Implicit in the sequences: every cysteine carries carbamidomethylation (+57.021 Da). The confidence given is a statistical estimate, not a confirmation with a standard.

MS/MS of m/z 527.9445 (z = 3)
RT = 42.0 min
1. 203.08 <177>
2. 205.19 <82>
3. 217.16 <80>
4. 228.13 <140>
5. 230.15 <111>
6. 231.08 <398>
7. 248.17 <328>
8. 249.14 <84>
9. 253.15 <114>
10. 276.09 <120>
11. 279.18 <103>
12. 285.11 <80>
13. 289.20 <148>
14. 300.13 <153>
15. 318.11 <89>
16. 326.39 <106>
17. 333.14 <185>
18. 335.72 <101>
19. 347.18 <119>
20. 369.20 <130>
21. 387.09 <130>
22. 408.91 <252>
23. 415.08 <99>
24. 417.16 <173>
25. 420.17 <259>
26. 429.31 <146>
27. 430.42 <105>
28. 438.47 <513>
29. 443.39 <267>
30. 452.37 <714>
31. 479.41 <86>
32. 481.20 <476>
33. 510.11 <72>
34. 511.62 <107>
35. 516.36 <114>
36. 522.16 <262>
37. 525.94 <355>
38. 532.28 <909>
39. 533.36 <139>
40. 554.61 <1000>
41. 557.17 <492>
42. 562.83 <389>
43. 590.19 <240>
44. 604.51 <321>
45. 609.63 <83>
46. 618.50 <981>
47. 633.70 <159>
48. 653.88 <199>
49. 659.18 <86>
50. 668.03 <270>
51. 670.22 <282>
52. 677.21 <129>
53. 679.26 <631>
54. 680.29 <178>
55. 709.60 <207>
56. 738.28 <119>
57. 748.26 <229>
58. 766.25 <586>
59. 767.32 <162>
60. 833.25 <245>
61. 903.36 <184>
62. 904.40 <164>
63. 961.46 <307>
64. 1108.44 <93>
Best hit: LRFDFSHFGQVTK
Conf.: confident, 99%
Mods: none; Molecular formula: C74H108N20O19; Calculated mass: 1580.8100 Da; Error: +1.1 ppm; Explained intensity: 51%; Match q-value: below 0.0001; Protein's organism: Bacillus subtilis; Measured neutral mass: 1580.812 Da
Peak labels:
248.17	y2
347.18	y3
408.91	y7²⁺
438.47	y11³⁺
417.16	b3
766.25	b6
554.61	b9²⁺
618.50	b10²⁺
668.03	b11²⁺
479.41	b12³⁺
230.15	y2-H2O
253.15	b2-NH3
443.39	b7-H2O²⁺ or y8-H2O²⁺
452.37	y8²⁺ or b7²⁺
525.94	y9²⁺ or b8²⁺
532.28	y5 or b4
679.26	b5 or y6
903.36	b7 or y8
522.16	precursor-H2O³⁺
767.32	b6 13C

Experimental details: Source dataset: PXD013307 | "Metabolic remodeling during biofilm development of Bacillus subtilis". The sample is from Bacillus subtilis subsp. subtilis NCIB 3610 = ATCC 6051 = DSM 10. Conditions of this sample: strain: NCIB 3610; material: pellicle biofilm cells; time: 32 h. The digest was prepared with trypsin. Precursor fragmentation: HCD. Low-resolution MS/MS; allow 0.5 m/z on fragment masses.